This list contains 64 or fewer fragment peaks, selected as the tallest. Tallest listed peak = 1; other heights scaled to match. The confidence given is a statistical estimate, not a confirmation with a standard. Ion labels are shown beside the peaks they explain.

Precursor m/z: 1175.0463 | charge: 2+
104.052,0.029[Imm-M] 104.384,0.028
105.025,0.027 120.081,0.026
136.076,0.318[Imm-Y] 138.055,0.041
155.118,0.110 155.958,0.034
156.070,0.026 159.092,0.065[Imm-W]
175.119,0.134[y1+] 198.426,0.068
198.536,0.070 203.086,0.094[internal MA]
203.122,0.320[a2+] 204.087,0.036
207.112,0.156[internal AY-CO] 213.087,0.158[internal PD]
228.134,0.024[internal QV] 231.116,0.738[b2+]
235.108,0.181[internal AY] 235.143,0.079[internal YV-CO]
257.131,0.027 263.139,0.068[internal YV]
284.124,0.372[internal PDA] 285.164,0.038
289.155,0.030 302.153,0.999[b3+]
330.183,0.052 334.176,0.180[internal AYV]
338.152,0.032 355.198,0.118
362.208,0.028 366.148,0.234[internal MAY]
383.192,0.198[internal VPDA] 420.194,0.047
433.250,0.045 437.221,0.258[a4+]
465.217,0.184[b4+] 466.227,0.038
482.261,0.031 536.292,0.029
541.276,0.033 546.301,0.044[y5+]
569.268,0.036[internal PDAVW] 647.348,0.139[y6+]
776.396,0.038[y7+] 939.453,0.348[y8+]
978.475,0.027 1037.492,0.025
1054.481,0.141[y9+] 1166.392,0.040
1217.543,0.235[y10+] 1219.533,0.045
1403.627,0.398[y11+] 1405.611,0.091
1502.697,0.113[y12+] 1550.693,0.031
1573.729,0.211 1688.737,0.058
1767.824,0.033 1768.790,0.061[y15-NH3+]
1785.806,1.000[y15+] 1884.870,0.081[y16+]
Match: VMAYVPDAVWYDYETGSQVR (99%)
Molecular formula: C107H153N25O33S
Calculated mass: 2348.0783 Da
Explained intensity: 83%
Measured neutral mass: 2348.078 Da

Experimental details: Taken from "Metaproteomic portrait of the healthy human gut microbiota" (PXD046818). Sample conditions: organism: human gut metagenome; material: feces; clinical group: healthy. enzyme=trypsin. These are HCD spectra acquired on orbitrap.